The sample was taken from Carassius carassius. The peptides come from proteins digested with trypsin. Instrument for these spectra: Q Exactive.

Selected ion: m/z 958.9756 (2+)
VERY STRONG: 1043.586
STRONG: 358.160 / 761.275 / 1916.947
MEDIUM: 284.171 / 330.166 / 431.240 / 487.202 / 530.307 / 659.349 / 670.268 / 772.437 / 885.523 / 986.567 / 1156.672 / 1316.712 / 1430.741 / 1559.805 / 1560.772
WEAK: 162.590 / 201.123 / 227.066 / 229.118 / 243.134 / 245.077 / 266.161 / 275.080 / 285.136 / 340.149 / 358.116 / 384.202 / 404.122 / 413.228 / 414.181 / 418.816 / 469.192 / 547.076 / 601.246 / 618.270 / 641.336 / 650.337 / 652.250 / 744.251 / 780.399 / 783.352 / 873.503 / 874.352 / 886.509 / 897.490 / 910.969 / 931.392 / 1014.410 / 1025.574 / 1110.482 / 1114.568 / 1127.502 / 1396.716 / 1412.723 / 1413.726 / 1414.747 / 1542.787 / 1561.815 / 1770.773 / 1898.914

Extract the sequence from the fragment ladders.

The uncharged mass of the precursor at m/z 958.9756 (2+) is 1915.937 Da.

Beginning at water plus a proton (19.018), read the y ions from the C-terminus:
y2 284.171: +265.153 = possibly H + K (order not shown)
y3 431.240: +147.069 = F
y4 530.307: +99.067 = V
y5 659.349: +129.042 = E
y6 772.437: +113.088 = L/I
y7 885.523: +113.086 = L/I
y8 986.567: +101.044 = T
y9 1043.586: +57.019 = G
y10 1156.672: +113.086 = L/I
y11 1316.712: +160.040 = C(+57.02)
y12 1430.741: +114.029 = N
End of the y ladder to MH+: 486.20 = an open gap

The b series goes from the N-terminus, and its starting value is a proton (1.007):
b2 245.077: +244.070 = possibly D + E, or M(+15.99) + P (order not shown)
b3 358.160: +113.083 = L/I
b4 487.202: +129.042 = E
b5 601.246: +114.044 = N
b6 761.275: +160.029 = C(+57.02)
b7 874.352: +113.077 = L/I
b8 931.392: +57.040 = G

Reading, N- to C-terminus: [244.070]LENC(cam)LGTLLEVF[265.153] (unresolved stretches are given as masses). L is written for L/I.

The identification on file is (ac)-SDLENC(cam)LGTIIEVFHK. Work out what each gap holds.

244.070: (ac)-SD, 244.070 by calculation
265.153: HK, 265.154 by calculation
Peptide mass: 1915.935 Da (calculated).

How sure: 99%
Annotated peaks: y2 284.17; y3 431.24; y4 530.31; y5 659.35; y6 772.44; y7 885.52; y8 986.57; y9 1043.59; y10 1156.67; y11 1316.71; y12 1430.74; y13 1559.81; y13^2 780.40; b2 245.08; b3 358.16; b4 487.20; b5 601.25; b6 761.28; b7 874.35; b8 931.39; y2-H2O 266.16; y3-H2O 413.23; y5-H2O 641.34; y9-H2O 1025.57; y11-NH3^2 650.34; y12-H2O 1412.72; y12-NH3 1413.73; b2-H2O 227.07; b3-H2O 340.15; b4-H2O 469.19; b6-NH3 744.25; b9-H2O 1014.41; b10-H2O 1127.50; a3 330.17; precursor 1916.95; int DL-CO 201.12; int DL 229.12; int LE 243.13; int NC(cam) 275.08; int FH 285.14; int VFH 384.20; int ENC(cam) 404.12